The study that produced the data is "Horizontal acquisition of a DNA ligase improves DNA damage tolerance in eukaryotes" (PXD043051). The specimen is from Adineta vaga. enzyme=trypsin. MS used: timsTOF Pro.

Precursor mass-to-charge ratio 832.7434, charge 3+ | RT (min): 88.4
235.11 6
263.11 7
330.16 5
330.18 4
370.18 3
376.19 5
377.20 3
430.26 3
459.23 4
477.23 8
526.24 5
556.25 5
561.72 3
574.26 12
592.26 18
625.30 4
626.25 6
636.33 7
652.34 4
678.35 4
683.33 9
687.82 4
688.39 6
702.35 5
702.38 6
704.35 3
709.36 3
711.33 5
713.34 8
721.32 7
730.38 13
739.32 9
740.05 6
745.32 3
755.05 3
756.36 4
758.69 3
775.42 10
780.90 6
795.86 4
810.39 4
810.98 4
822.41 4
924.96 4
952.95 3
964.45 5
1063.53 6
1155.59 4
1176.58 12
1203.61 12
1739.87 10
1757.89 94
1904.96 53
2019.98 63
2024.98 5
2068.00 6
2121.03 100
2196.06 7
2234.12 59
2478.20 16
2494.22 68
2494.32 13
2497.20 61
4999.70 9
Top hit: FDITDFPTTPISHYFHTLTDK - high
Mods: none
Error: +3.0 ppm
Share of listed intensity explained: 53%
Bonds covered: 5 of 20
Precursor neutral mass: 2495.208 Da
Stretches of unproven order: F1-D2, P7-K21
Peak identities: y15 at 1757.89 | y16 +F at 1904.96 | y17 +D at 2019.98 | y18 +T at 2121.03 | y19 +I at 2234.12 | b2 +FD at 263.11 | b3 +I at 376.19 | b4 +T at 477.23 | b5 +D at 592.26 | b6 +F at 739.32 | y14-NH3^2+ at 822.41 | y15-H2O at 1739.87 | b4-H2O at 459.23 | b6-H2O at 721.32 | a2 at 235.11 | a6 at 711.33